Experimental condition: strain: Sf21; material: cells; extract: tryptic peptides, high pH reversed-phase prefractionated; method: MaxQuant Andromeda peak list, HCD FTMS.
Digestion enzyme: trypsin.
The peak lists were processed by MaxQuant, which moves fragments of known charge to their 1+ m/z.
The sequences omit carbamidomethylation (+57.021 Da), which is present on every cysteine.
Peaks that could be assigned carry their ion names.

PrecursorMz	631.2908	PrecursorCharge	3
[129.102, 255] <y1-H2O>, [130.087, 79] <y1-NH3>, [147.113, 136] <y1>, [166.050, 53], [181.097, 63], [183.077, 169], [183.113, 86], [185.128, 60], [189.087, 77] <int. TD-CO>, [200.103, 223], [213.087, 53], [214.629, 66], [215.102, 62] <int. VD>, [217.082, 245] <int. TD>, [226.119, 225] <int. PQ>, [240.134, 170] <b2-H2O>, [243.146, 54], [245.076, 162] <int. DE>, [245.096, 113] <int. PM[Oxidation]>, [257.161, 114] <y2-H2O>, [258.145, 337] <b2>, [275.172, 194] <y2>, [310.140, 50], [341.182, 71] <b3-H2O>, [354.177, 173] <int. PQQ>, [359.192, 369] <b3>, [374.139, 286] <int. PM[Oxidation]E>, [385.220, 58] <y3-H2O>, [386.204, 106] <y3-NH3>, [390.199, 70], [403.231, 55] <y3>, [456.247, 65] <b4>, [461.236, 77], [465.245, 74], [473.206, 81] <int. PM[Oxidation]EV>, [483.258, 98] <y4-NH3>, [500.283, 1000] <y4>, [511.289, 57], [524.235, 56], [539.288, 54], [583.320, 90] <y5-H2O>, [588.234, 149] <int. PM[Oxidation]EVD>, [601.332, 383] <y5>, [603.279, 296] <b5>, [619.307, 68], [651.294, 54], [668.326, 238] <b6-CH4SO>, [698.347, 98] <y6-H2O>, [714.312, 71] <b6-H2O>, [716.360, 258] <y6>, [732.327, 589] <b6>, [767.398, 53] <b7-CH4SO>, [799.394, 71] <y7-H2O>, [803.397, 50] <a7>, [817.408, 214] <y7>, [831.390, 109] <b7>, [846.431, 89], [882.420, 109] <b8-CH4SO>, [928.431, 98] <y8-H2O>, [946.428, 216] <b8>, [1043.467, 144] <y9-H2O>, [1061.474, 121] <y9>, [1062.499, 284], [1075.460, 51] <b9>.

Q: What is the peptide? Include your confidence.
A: KETPM[Oxidation]EVDETDTPQQK - 99%

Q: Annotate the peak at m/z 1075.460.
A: At m/z 1075.460 the ion is b9, which denotes the first 9 residues (KETPMEVDE), charge 1+.

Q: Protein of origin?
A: Regulator of chromosome condensation isoform X1 (LOC118276655, A0A9R0DF94, Spodoptera frugiperda), residues 521 to 536; it is shared, with other genes numbering 1.

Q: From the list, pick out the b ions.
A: b2, b3, b4, b5, b6, b7, b8 and b9.